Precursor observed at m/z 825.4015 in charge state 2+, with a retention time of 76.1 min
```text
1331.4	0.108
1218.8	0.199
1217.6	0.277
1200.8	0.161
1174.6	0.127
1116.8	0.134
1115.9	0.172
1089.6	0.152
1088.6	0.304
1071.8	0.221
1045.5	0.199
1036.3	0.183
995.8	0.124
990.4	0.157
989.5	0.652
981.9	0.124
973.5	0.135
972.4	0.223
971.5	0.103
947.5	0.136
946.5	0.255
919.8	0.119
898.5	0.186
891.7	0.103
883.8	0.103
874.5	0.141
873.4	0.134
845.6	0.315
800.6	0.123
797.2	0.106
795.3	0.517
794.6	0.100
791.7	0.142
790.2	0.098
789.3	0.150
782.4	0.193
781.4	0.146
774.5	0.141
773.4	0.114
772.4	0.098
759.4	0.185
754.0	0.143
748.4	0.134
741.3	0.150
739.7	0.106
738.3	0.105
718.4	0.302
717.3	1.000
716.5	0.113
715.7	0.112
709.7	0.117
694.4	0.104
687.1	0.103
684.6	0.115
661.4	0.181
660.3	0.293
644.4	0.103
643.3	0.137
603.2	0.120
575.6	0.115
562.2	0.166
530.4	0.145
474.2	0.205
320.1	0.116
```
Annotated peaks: 320.1 -> b3, 474.2 -> y4, 562.2 -> b5, 603.2 -> y5, 643.3 -> b6-H2O or y6-NH3, 660.3 -> y6, 717.3 -> y7, 718.4 -> y7 isotope, 971.5 -> y9-H2O, 972.4 -> b9-H2O or y9-NH3, 989.5 -> y9, 1088.6 -> y10, 1089.6 -> y10 isotope, 1217.6 -> y11, 1218.8 -> y11 isotope
Top hit: MGMIEVK(+43.01)TGGEGEIR
Reliability: high, 85%
Modifications: carbamylation on K7; Chemical formula: C67H116N20O24S2; Monoisotopic mass: 1648.7913 Da; Bonds covered: 8 of 14; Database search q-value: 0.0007; Measured neutral mass: 1648.788 Da; Order not fixed by the main ion series: M1-M3, K7-T8, G12-R15

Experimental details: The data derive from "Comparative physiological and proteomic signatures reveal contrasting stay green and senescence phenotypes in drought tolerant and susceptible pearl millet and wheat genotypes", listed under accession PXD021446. Organisms in this study: Triticum aestivum and [Pennisetum] glaucum subsp. monodii. Comparative physiological and proteomic study of drought stress responses in drought-tolerant and susceptible genotypes of pearl millet (843-22B, ICTP8203) and wheat (White Fife, TRI 5630). Roots, leaves and seeds were collected from well-watered control and drought-stressed plants with four biological replicates per condition to define stay-green and senescence proteome signatures. Sample conditions: extract: total protein, SDS-PAGE pre-fractionated, in-gel tryptic digest. Proteolytic enzyme: trypsin. Note that the data were acquired on LTQ Orbitrap Elite with CID fragmentation. Fragment m/z values are accurate only to about 0.5.